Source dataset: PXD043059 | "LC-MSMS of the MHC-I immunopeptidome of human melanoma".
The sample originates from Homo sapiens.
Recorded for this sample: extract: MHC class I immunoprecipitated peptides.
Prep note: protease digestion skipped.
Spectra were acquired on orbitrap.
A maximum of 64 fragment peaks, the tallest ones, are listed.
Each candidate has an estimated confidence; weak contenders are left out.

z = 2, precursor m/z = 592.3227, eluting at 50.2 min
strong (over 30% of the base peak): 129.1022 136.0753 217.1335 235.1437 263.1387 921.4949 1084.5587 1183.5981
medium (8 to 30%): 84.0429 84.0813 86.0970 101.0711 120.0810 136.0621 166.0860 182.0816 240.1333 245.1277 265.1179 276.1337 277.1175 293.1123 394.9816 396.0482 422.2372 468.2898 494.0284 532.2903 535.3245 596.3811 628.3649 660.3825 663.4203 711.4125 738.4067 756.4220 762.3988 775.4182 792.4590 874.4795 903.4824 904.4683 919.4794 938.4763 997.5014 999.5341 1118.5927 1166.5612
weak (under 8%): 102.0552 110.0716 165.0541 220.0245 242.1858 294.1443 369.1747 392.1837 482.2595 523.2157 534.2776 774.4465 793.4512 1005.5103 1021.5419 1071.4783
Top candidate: VYEEKLKQF
Estimated confidence: almost certain
Chemical formula: C56H86N12O16
Error: +2.0 ppm
Bond coverage: 8 of 8
Precursor neutral mass: 1182.631 Da
Order not fixed by the main ion series: none
Annotated peaks: Imm-E-H2O 84.0429, Imm-K-NH3 84.0813, Imm-L/I 86.0970, Imm-Q 101.0711, Imm-E 102.0552, Imm-F 120.0810, Imm-Y 136.0753, y1 166.0860, a2 235.1437, KL internal 242.1858, b2-H2O 245.1277, b2 263.1387, YE-CO internal 265.1179, y2-H2O 276.1337, y2-NH3 277.1175, YE internal 293.1123, y2 294.1443, b3 392.1837, y3 422.2372, y8-NH3(2+) 534.2776, y4 535.3245, y5 663.4203, b6 762.3988, y6-H2O 774.4465, y6 792.4590, y7-H2O 903.4824, y7-NH3 904.4683, y7 921.4949, y8 1084.5587